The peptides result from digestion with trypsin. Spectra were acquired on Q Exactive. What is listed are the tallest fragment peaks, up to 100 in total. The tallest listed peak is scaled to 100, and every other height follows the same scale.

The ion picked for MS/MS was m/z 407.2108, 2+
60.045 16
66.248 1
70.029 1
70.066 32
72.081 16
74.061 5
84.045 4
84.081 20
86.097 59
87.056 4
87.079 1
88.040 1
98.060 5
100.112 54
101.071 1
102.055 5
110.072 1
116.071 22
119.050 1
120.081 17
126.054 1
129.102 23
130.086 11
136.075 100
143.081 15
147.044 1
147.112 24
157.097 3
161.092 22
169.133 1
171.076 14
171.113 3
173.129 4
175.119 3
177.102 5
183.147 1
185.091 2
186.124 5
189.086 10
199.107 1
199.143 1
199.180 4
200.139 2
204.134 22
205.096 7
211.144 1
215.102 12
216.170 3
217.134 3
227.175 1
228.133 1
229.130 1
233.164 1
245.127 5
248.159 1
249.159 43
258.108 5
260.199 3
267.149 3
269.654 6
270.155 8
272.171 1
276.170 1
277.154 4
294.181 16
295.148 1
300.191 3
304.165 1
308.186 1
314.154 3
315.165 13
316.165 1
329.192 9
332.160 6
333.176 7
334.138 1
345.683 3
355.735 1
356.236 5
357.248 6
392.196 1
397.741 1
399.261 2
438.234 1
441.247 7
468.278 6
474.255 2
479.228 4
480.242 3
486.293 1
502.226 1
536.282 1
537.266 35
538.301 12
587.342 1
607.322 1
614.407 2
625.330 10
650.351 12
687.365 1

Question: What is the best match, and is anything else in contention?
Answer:
* YLGFEGK: 95%

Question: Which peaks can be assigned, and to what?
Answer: 136.075 = Y immonium, 86.097 = L/I immonium, 249.159 = a2, 537.266 = y5, 147.112 = y1, 129.102 = y1-H2O, 204.134 = y2, 84.081 = K-NH3 immonium, 120.081 = F immonium, 315.165 = y3-H2O, 650.351 = y6, 130.086 = y1-NH3, 333.176 = y3, 205.096 = internal-GF, 177.102 = internal-GF-CO, 102.055 = E immonium, 186.124 = y2-H2O, 84.045 = E-H2O immonium, 277.154 = b2, 480.242 = y4, 171.113 = internal-LG, 316.165 = b3-H2O, 334.138 = internal-GFE

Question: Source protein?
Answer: tRNA (guanine(10)-N(2))-methyltransferase (TRM11, Q12463), residues 126 to 132.